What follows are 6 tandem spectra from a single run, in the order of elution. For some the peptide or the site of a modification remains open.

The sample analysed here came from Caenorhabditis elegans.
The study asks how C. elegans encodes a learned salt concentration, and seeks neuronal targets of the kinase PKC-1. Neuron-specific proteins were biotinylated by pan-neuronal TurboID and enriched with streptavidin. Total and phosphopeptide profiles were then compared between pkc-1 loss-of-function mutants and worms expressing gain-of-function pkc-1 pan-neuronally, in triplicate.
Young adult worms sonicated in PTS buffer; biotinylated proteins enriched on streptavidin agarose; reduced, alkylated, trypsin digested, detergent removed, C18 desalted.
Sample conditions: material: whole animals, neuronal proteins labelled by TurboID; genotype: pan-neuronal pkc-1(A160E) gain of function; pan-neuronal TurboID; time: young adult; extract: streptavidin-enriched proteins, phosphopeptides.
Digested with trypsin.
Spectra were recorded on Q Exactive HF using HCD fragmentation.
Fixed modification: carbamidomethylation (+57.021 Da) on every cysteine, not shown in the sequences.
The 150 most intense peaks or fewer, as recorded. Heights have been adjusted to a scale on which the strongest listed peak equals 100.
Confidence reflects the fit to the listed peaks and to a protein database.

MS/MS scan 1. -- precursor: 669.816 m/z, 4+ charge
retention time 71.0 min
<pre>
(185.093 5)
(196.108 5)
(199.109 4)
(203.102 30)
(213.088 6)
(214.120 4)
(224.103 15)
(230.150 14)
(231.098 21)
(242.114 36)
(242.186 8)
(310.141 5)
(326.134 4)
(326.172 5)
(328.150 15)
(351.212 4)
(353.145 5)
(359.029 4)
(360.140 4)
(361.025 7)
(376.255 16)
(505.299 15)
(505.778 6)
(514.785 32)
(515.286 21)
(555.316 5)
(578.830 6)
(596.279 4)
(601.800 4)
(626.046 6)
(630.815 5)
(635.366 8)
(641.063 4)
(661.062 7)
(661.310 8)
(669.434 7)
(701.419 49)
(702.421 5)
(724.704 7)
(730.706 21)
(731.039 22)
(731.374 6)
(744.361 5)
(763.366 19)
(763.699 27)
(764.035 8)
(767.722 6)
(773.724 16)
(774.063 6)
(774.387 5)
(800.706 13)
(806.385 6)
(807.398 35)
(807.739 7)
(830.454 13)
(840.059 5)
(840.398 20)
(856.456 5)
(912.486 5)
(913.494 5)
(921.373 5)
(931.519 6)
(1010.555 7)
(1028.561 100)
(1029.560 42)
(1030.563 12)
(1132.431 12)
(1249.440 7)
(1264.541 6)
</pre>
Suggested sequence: GTTEGGDHLS[Phospho]NEELKPTEPVETKK 80% or GT[Phospho]TEGGDHLSNEELKPTEPVETKK 10% or GTT[Phospho]EGGDHLSNEELKPTEPVETKK 5%
The fragments leave the site open.
Labelled peaks (top candidate): 376.255 -> y_3 +TKK, 505.299 -> y_4 +E, 701.419 -> y_6 +PV, 351.212 -> y_6++, 830.454 -> y_7 +E, 931.519 -> y_8 +T, 1028.561 -> y_9 +P, 514.785 -> y_9++, 578.830 -> y_10++ +K, 635.366 -> y_11++ +L, 744.361 -> y_19+++, 763.366 -> y_20+++ +G, 806.385 -> y_21+++ +E, 840.059 -> y_22+++ +T, 1010.555 -> y_9-H2O, 505.778 -> y_9-H2O++, 912.486 -> y_16-H3PO4++, 242.114 -> b_3-H2O, 185.093 -> internal TT-H2O, 199.109 -> internal PT, 203.102 -> internal TT, 213.088 -> internal TE-H2O, 230.150 -> internal TK, 231.098 -> internal TE, 242.186 -> internal LK, 310.141 -> internal PTE-H2O, 326.172 -> internal EPV, 328.150 -> internal PTE, 555.316 -> internal PVETK, 515.286 -> y_9++ isotope, 702.421 -> y_6 isotope, 763.699 -> y_20+++ isotope, 764.035 -> y_20+++ 2nd isotope, 1029.560 -> y_9 isotope, 1030.563 -> y_9 2nd isotope

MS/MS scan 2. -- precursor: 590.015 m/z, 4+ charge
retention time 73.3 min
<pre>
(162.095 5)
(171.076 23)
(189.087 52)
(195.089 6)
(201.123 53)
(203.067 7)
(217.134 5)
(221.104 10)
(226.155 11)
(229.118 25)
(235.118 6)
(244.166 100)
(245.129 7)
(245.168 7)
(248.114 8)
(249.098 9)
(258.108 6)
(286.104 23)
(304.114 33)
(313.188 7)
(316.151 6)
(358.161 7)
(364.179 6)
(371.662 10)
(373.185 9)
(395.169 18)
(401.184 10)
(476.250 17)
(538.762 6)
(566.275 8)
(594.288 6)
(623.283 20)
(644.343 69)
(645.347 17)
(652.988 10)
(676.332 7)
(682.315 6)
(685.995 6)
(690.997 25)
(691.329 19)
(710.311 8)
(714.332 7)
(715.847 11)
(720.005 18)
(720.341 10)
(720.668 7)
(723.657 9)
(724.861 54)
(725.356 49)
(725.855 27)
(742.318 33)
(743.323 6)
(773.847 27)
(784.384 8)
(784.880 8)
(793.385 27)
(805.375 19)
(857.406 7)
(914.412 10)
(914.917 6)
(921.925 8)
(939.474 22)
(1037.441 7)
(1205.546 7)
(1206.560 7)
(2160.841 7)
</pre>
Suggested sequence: TSDLEQHPFQHGTHPAYS[Phospho]PK 99%
Labelled peaks: 244.166 -> y_2 +PK, 742.318 -> y_6, 371.662 -> y_6++, 1037.441 -> y_9 +GTH, 773.847 -> y_13++, 723.657 -> y_18+++, 189.087 -> b_2 +TS, 304.114 -> b_3 +D, 226.155 -> y_2-H2O, 313.188 -> y_3-H3PO4, 476.250 -> y_4-H3PO4, 644.343 -> y_6-H3PO4, 939.474 -> y_9-H3PO4, 538.762 -> y_10-H3PO4++, 676.332 -> y_12-H3PO4++, 724.861 -> y_13-H3PO4++, 793.385 -> y_14-H3PO4++, 171.076 -> b_2-H2O, 286.104 -> b_3-H2O, 195.089 -> internal HG, 201.123 -> internal DL-CO, 203.067 -> internal SD, 217.134 -> internal PF-CO, 229.118 -> internal DL, 235.118 -> internal HP, 245.129 -> internal PF, 258.108 -> internal EQ, 316.151 -> internal SDL, 358.161 -> internal DLE, 373.185 -> internal PFQ, 395.169 -> internal EQH, 245.168 -> y_2 isotope, 645.347 -> y_6-H3PO4 isotope, 725.356 -> y_13-H3PO4++ isotope, 725.855 -> y_13-H3PO4++ 2nd isotope, 743.323 -> y_6 isotope

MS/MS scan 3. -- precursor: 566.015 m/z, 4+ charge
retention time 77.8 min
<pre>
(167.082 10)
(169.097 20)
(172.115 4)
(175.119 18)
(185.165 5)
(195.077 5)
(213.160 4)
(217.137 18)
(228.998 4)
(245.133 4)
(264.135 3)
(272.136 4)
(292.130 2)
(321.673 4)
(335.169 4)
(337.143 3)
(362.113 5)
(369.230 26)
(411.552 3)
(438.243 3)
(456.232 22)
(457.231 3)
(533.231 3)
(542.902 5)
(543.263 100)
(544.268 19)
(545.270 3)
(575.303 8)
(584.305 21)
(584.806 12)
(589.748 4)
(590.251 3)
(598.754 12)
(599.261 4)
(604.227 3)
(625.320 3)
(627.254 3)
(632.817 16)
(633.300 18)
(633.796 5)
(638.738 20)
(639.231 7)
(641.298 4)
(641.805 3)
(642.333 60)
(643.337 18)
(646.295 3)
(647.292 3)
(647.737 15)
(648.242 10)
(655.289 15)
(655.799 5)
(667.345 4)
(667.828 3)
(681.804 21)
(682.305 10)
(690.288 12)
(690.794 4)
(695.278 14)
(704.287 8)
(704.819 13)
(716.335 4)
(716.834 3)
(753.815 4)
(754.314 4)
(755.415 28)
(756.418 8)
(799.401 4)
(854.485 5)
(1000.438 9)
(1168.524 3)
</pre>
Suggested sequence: MLKGNS[Phospho]HEDDSIVIVSSGHR 80% or MLKGNSHEDDS[Phospho]IVIVSSGHR 10%
The fragments leave the site open.
Labelled peaks (top candidate): 175.119 -> y_1 +R, 456.232 -> y_4 +SGH, 543.263 -> y_5 +S, 272.136 -> y_5++, 642.333 -> y_6 +V, 321.673 -> y_6++, 755.415 -> y_7 +I, 854.485 -> y_8 +V, 245.133 -> b_2 +ML, 604.227 -> b_10++, 647.737 -> b_11++ +S, 704.287 -> b_12++ +I, 753.815 -> b_13++ +V, 1000.438 -> y_18-NH3++, 264.135 -> b_5-NH3++, 598.754 -> b_11-H3PO4++, 638.738 -> b_11-H2O++, 639.231 -> b_11-NH3++, 695.278 -> b_12-H2O++, 217.137 -> a_2, 185.165 -> internal IV-CO, 213.160 -> internal IV, 457.231 -> y_4 isotope, 544.268 -> y_5 isotope, 545.270 -> y_5 2nd isotope, 599.261 -> b_11-H3PO4++ isotope, 643.337 -> y_6 isotope, 648.242 -> b_11++ isotope, 754.314 -> b_13++ isotope, 756.418 -> y_7 isotope

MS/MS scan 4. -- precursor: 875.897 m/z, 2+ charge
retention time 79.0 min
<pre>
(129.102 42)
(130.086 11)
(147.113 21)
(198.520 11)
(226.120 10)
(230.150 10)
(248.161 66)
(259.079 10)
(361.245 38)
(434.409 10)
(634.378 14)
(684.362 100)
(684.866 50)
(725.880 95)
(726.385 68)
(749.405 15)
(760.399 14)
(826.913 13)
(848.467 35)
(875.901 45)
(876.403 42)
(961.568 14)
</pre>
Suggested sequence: DST[Phospho]PDGHIVDSSVITK 95% or DS[Phospho]TPDGHIVDSSVITK 5%
The fragments leave the site open.
Labelled peaks (top candidate): 147.113 -> y_1 +K, 248.161 -> y_2 +T, 361.245 -> y_3 +I, 634.378 -> y_6 +SSV, 749.405 -> y_7 +D, 848.467 -> y_8 +V, 684.362 -> y_13++, 129.102 -> y_1-H2O, 130.086 -> y_1-NH3, 230.150 -> y_2-H2O, 725.880 -> y_14-H3PO4++, 826.913 -> prec-H3PO4++, 875.901 -> prec++, 684.866 -> y_13++ isotope, 726.385 -> y_14-H3PO4++ isotope, 876.403 -> prec++ isotope

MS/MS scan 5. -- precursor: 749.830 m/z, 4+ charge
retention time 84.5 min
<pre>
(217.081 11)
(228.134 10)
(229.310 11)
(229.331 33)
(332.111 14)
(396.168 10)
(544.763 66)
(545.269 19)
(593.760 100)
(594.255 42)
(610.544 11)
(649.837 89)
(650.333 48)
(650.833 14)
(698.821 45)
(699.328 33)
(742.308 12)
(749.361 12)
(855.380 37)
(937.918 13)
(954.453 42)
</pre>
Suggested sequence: TDTTDHALVADTDDEPIPSGRGS[Phospho]TASMR 20% or TDTTDHALVADTDDEPIPSGRGSTAS[Phospho]MR 15% or TDTTDHALVADTDDEPIPSGRGST[Phospho]ASMR 15% or TDTTDHALVADTDDEPIPS[Phospho]GRGSTASMR 10%
The fragments leave the site open.
Labelled peaks (top candidate): 593.760 -> y_11++, 396.168 -> y_11+++, 698.821 -> y_13++ +PI, 217.081 -> b_2 +TD, 742.308 -> b_7, 855.380 -> b_8 +L, 954.453 -> b_9 +V, 544.763 -> y_11-H3PO4++, 649.837 -> y_13-H3PO4++, 332.111 -> internal DTD, 545.269 -> y_11-H3PO4++ isotope, 650.333 -> y_13-H3PO4++ isotope, 650.833 -> y_13-H3PO4++ 2nd isotope, 699.328 -> y_13++ isotope

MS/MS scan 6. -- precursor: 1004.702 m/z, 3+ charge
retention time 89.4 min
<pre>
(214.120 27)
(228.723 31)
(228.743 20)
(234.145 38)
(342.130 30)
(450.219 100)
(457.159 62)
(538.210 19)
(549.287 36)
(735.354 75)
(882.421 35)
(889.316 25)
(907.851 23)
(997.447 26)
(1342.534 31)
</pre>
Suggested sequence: VNPDEDGYET[Phospho]PEDEDDDDFGEVSESK 85%
Labelled peaks: 234.145 -> y_2 +SK, 450.219 -> y_4 +SE, 549.287 -> y_5 +V, 735.354 -> y_7 +GE, 882.421 -> y_8 +F, 997.447 -> y_9 +D, 1342.534 -> y_12 +DDD, 214.120 -> b_2 +VN, 538.210 -> b_5-NH3, 342.130 -> internal PDE, 457.159 -> internal PDED